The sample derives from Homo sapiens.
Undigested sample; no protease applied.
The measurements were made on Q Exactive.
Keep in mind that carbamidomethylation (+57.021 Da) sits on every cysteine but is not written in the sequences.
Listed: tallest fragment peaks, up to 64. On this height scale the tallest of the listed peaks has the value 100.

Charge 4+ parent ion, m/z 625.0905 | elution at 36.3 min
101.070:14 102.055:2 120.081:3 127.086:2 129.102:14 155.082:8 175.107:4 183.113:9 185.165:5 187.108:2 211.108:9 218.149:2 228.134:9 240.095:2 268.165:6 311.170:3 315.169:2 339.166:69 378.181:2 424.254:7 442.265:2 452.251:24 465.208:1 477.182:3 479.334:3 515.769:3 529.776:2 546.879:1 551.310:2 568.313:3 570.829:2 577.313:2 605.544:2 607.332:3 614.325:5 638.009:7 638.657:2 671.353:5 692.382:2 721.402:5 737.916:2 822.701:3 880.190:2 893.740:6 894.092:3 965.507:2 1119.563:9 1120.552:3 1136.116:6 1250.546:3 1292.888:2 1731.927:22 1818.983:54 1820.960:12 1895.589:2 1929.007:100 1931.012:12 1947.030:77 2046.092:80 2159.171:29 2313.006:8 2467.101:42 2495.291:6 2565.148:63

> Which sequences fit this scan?
(pyro)-QVQLVQSGAEVKKPGSSVKVSCKA
P(correct): 99%
Could also be: -

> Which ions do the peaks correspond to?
{"y19-H2O": 1929.007, "y20": 2046.092, "y19": 1947.030, "b3": 339.166, "y18": 1818.983, "y21": 2159.171, "b4": 452.251, "y17": 1731.927, "imm. Q": 101.070, "y11": 1119.563, "b2": 211.108, "a2": 183.113, "int VQ": 228.134, "int PG": 155.082, "a4": 424.254, "a3": 311.170, "int PG-CO": 127.086, "y9": 965.507, "y14^2": 737.916, "imm. E": 102.055, "b5": 551.310, "y2": 218.149, "y6": 692.382, "int SV": 187.108, "y3": 378.181, "y4": 465.208}

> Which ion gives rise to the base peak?
The peak at m/z 1929.007 is the ion y19-H2O, which here means the last 19 residues (QSGAEVKKPGSSVKVSCKA), charge 1+ after loss of water.

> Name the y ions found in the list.
y2, y3, y4, y6, y9, y11, y14, y17, y18, y19, y20 and y21.

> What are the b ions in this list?
b2, b3, b4 and b5.